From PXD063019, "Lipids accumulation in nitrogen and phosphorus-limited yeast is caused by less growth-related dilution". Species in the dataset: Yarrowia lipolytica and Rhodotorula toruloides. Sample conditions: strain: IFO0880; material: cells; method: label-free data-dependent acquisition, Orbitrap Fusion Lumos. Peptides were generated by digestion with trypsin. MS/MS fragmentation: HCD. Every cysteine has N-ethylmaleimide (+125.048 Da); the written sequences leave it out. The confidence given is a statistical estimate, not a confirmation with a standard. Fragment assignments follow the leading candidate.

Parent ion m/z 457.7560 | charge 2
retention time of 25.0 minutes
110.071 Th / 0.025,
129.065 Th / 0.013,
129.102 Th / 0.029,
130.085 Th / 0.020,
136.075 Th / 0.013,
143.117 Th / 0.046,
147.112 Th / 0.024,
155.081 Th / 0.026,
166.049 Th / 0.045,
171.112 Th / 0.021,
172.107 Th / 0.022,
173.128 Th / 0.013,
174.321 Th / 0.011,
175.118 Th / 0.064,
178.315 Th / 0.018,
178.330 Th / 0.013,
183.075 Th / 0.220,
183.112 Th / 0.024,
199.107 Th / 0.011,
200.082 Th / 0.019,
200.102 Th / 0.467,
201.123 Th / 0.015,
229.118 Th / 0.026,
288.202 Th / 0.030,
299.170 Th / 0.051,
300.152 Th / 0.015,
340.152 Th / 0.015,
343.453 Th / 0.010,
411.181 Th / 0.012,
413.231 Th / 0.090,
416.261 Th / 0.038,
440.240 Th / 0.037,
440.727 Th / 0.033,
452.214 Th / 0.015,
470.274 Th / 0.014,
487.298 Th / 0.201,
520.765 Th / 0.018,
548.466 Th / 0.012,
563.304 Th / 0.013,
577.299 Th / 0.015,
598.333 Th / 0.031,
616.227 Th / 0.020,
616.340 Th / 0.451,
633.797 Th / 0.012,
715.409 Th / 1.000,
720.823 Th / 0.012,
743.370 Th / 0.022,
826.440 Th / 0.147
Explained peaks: 715.41 [y6]; 200.10 [b2]; 616.34 [y5]; 183.08 [b2-NH3]; 487.30 [y4]; 826.44 [y7-NH3]; 413.23 [y7-H2O++]; 175.12 [y1]; 299.17 [b3]; 416.26 [y3]; 598.33 [y5-H2O]; 288.20 [y2]; 229.12 [VE internal]; 172.11 [a2]; 201.12 [VE-CO internal]; 300.15 [VEA internal]; 470.27 [y4-NH3]
Top candidate: AQVEAQLR [99%]
Error: -0.7 ppm | Share of listed intensity explained: 82% | Neutral mass: 913.497 Da | Residues the ladder does not order: A1-Q2